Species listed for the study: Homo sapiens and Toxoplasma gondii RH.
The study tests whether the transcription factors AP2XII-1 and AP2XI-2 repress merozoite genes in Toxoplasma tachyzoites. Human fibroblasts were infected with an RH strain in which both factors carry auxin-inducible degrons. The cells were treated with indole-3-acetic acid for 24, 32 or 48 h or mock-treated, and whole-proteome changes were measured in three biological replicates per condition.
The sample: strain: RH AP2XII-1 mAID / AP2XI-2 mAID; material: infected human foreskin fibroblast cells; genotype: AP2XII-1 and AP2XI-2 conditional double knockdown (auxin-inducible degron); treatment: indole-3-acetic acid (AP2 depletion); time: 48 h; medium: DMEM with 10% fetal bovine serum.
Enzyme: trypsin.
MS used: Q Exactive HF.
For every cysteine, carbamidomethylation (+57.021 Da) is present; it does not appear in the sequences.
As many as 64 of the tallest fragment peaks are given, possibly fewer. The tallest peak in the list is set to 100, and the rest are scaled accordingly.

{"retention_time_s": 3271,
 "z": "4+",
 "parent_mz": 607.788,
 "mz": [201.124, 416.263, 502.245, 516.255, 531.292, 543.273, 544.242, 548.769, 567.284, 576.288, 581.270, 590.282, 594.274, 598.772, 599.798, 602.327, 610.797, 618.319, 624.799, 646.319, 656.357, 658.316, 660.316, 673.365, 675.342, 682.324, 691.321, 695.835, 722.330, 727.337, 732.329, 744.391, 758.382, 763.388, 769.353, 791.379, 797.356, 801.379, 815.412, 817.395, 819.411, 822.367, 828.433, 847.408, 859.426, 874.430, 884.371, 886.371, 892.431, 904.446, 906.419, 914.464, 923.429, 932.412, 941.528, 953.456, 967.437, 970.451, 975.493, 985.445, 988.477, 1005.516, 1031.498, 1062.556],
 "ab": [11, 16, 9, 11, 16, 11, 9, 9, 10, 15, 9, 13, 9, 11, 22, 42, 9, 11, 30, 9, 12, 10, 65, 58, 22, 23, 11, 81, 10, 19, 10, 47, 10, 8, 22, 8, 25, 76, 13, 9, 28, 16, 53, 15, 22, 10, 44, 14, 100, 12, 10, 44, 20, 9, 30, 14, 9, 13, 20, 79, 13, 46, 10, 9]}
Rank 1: VKADRDESSPYAAM[+15.9949]M[+15.9949]AAADVAAR, probability 99%
Formula: C99H162N30O37S2
Matched intensity: 23%
Bond coverage: 9 of 22
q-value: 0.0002
From protein: 40s ribosomal protein S14, putative (BN1205_049265, A0A125YXW4)
Observed mass: 2427.123 Da
Interpreted peaks: 695.835 = b13++ | 660.316 = b12++ | 673.365 = y7+ | 602.327 = y6+ | 624.799 = b11++ | 769.353 = b14++ | 416.263 = y4+ | 531.292 = y5+ | 988.477 = b9+